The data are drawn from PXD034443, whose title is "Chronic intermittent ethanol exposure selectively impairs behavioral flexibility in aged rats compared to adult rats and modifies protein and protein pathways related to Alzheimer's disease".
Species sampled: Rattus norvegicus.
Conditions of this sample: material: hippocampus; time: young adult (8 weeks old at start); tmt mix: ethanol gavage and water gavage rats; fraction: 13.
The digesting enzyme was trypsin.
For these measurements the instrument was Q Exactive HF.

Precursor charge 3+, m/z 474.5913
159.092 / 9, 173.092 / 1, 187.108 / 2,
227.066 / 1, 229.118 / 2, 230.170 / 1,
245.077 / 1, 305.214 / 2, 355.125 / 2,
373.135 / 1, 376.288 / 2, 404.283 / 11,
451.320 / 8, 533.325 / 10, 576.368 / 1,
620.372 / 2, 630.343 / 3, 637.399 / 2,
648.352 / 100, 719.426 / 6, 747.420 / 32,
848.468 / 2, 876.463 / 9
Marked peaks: y1 +K[+304.2071] 451.32; y2 +W 637.40; b3 +ENE 373.14; y2-NH3 620.37; b2-NH3 227.07; b3-H2O 355.13; immonium W 159.09; whole tag 305.21
Ranking:
- ENEVLEAWK[+304.2071] (0.75)
Measured neutral mass: 1420.752 Da